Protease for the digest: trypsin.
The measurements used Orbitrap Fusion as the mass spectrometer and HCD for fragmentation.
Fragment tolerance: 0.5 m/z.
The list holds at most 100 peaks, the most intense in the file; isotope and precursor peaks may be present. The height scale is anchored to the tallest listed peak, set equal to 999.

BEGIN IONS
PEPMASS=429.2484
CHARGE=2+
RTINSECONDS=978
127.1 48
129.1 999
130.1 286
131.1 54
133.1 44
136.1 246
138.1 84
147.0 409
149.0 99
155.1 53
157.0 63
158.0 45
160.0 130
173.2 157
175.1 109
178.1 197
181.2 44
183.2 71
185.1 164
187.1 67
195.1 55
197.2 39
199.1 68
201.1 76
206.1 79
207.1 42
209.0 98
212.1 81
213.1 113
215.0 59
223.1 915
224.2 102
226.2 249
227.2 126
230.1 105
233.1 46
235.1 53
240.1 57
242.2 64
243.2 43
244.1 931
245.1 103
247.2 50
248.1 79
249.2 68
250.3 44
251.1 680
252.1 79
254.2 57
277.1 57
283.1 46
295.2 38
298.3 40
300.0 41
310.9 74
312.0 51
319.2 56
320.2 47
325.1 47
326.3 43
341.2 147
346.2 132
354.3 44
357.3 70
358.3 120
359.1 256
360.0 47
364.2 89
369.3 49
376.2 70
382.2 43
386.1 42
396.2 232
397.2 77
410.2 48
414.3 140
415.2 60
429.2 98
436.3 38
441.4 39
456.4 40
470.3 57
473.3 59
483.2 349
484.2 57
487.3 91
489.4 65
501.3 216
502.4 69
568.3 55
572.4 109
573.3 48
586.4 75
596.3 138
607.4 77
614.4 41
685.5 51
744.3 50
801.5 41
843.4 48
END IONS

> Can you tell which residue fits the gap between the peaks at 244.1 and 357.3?
The gap amounts to 113.2; the matching residue is leucine or isoleucine (L/I) at residue mass 113.1.

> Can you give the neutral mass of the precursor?
Neutral mass = 2 × (m/z − 1.00728) = 856.482 Da.

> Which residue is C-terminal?
Lysine, i.e. K.

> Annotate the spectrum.
147.0 -> y1+ | 244.1 -> y2+ | 357.3 -> y3+ | 607.4 -> y5+ | 251.1 -> b2+ | 414.3 -> b3+ | 501.3 -> b4+ | 614.4 -> b5+ | 129.1 -> y1-H2O+ | 226.2 -> y2-H2O+ | 233.1 -> b2-H2O+ | 396.2 -> b3-H2O+ | 483.2 -> b4-H2O+ | 596.3 -> b5-H2O+ | 223.1 -> a2+ | 136.1 -> immonium Y | 397.2 -> b3-H2O+ 13C | 484.2 -> b4-H2O+ 13C | 502.4 -> b4+ 13C

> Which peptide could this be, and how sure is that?
HIYSIPK (99%)

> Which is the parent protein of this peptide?
Uncharacterized protein (A0A8D1H4Y1), residues 20 to 26.

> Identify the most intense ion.
The peak at m/z 129.1 comes from y1-H2O+, that is, the last residue (K), charge 1+ after loss of water.